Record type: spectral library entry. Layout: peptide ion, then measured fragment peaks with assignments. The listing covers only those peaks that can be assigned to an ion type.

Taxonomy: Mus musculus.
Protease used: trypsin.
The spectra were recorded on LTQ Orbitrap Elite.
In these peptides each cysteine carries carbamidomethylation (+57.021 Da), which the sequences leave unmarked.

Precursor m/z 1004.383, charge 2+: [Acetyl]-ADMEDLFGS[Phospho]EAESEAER
287.135 21 y2-NH3
360.123 50 b3
375.199 41 y3
376.118 30 DME internal
489.165 37 b4
491.143 38 DMED internal
591.275 55 y5
604.191 49 b5
717.276 36 b6
720.318 36 y6
1046.437 100 y10-H3PO4
1193.508 95 y11-H3PO4
Posterior probability: 99%

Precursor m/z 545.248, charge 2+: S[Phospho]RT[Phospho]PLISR
175.119 3 y1
245.125 1 y2-NH3
262.151 3 y2
375.235 1 y3
407.144 7 b3-H3PO4
412.759 3 y7-H3PO4^2
496.258 100 parent-H3PO4^2
585.372 14 y5
617.282 1 b5-H3PO4
668.410 2 y6-H3PO4
730.365 2 b6-H3PO4
Posterior probability: 99%

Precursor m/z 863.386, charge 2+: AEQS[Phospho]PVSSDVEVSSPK
129.103 30 y1-H2O
147.113 44 y1
173.092 22 a2
201.087 22 b2
244.166 40 y2
398.167 19 b4-H3PO4
418.230 48 y4
517.299 19 y5
646.342 34 y6
745.410 33 y7
814.392 46 parent-H3PO4^2
860.435 41 y8
947.469 34 y9
1034.501 100 y10
1133.566 23 y11
1230.623 79 y12
1299.645 27 y13-H3PO4
Posterior probability: 99%

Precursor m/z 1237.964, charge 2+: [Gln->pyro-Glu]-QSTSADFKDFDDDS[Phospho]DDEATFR
175.119 10 y1
274.104 16 SAD internal
369.141 30 b4-H2O
387.151 11 b4
423.235 11 y3
440.179 20 b5-H2O
494.274 14 y4
573.216 33 b6
623.315 31 y5
738.344 34 y6
878.323 10 y14^2
902.870 10 y15-H3PO4^2
922.391 14 y8-H3PO4
951.857 14 y15^2
963.408 15 b9
1037.418 32 y9-H3PO4
1152.446 23 y10-H3PO4
1188.973 100 parent-H3PO4^2
1267.472 16 y11-H3PO4
1414.540 22 y12-H3PO4
1529.573 36 y13-H3PO4
Posterior probability: 99%